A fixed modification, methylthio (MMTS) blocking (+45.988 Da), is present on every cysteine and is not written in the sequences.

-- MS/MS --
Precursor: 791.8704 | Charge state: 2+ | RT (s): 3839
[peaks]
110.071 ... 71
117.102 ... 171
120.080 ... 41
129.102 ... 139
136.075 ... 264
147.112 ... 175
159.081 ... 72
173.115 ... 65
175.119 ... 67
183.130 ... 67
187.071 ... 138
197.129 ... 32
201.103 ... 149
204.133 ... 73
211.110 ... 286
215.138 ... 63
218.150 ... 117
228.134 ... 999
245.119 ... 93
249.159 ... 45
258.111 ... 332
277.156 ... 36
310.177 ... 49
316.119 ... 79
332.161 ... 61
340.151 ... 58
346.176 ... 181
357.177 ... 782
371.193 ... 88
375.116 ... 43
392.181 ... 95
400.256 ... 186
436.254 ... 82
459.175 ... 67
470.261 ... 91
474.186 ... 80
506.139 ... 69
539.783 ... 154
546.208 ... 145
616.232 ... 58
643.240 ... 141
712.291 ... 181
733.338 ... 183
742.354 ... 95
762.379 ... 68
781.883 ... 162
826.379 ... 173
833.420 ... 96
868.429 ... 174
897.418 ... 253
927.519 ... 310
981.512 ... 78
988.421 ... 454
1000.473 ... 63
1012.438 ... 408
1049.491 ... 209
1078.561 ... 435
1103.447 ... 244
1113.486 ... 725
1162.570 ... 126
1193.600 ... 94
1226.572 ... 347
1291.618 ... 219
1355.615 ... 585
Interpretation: VQELTDANEM[Oxidation]AFAK [very likely, 90%]
Chemical formula: C67H107N17O25S | Calculated mass: 1581.7345 Da | Cleavages seen: 9 of 13 | From protein: Myosin-3 (HPBE_LOCUS11362, A0A183FTG3) | Protein's organism: Heligmosomoides polygyrus | Stretches of unproven order: V1-Q2, N8-M10, A11-F12
Fragment matches: 120.080 is F immonium, 129.102 is y(1)-H2O, 147.112 is y(1), 187.071 is int(DA), 197.129 is int(LT-H2O), 211.110 is b(2)-NH3, 215.138 is int(LT), 218.150 is y(2), 228.134 is b(2), 258.111 is int(QE), 340.151 is b(3)-NH3, 357.177 is b(3), 371.193 is int(QEL), 436.254 is y(4), 470.261 is b(4), 733.338 is y(13)-H2O^2, 762.379 is y(7)-CH4SO, 826.379 is y(7), 833.420 is y(8)-CH4SO, 897.418 is y(8), 1012.438 is y(9), 1049.491 is y(10)-CH4SO, 1113.486 is y(10), 1162.570 is y(11)-CH4SO, 1226.572 is y(11), 1291.618 is y(12)-CH4SO, 1355.615 is y(12)

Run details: Sample: Heligmosomoides polygyrus bakeri. Sample conditions: material: excretory-secretory products; time: L4 stage (6 days post infection). The protease here was trypsin. Acquisition instrument: LTQ Orbitrap Elite.